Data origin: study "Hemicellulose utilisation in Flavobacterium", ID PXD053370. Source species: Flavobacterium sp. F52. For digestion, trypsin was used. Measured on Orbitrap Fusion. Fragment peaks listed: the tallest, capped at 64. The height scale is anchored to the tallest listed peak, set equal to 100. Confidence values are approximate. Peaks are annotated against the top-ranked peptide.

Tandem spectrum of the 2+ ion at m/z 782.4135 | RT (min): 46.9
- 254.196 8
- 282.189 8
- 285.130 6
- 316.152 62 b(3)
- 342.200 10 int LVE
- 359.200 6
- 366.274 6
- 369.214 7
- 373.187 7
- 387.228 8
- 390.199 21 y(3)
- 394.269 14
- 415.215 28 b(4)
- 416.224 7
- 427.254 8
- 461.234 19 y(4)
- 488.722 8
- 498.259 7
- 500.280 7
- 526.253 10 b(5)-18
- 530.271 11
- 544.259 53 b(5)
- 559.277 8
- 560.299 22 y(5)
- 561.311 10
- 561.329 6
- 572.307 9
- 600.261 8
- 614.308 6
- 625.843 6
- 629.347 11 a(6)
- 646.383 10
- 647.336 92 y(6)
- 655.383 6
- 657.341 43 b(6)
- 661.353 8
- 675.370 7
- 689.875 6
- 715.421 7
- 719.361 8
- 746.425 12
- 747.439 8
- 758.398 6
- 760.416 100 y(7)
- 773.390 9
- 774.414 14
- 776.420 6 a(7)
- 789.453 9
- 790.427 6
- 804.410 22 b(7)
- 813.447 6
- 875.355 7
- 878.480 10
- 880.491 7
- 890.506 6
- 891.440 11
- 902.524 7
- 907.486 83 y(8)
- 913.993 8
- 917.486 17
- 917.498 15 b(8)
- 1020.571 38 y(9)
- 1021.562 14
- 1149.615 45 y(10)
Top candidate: SDLVELFLSVADQK
Certainty: very high, 99%
Close rivals: -
Mods: none | Precursor error: -4.3 ppm | Matched intensity: 64% | Neutral mass: 1562.812 Da | Order taken from the database: S1-L3, D12-K14